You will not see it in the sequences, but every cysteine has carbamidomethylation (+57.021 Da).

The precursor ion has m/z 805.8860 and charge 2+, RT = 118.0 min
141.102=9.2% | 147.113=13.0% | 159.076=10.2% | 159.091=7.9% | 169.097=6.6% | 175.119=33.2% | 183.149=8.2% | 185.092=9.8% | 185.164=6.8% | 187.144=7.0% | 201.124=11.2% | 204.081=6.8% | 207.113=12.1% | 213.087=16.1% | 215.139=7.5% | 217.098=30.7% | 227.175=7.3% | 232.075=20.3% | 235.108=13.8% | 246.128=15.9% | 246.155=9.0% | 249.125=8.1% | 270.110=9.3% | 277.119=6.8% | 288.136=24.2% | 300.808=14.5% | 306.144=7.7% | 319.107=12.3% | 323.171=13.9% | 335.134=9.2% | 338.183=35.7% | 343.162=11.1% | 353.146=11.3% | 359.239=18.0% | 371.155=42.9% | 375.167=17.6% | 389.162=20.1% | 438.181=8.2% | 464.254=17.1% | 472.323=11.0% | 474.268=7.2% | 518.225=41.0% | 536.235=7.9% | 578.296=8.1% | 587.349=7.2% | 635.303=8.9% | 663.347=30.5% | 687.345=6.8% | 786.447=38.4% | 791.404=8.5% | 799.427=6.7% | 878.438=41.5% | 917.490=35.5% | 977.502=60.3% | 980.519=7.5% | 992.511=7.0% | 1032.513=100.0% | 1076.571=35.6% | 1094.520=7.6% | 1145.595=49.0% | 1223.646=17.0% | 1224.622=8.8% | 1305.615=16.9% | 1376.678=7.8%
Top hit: FSACIDMGQELLAR
Confidence: 99%
Modifications: only the fixed ones | Molecular formula: C68H111N19O22S2 | Precursor error: -1.1 ppm | Matched intensity: 37% | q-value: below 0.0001 | Protein: Spectrin beta chain, non-erythrocytic 2 (Sptbn2, Q9QWN8) | Species: Rattus norvegicus | Residues the ladder does not order: F1-S2, G8-E10
What each peak is:
| m/z | ion |
|---|---|
| 1032.513 | y9 |
| 1145.595 | y10 |
| 786.447 | y7 |
| 917.490 | y8 |
| 175.119 | y1 |
| 217.098 | b2-H2O |
| 288.136 | b3-H2O |
| 359.239 | y3 |
| 1305.615 | y11 |
| 235.108 | b2 |
| 319.107 | int(SAC) |
| 207.113 | a2 |
| 472.323 | y4 |
| 246.155 | y2 |
| 1376.678 | y12 |
| 306.144 | b3 |

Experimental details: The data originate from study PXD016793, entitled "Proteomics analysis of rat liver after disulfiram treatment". Sample from Rattus norvegicus. Sample details: strain: Sprague-Dawley; material: liver; treatment: none (standard diet alone); dose: 0 mg/kg body weight; medium: standard diet; time: 12 weeks. Proteins were proteolysed with trypsin. The instrument in this experiment was Q Exactive; ions were fragmented by HCD.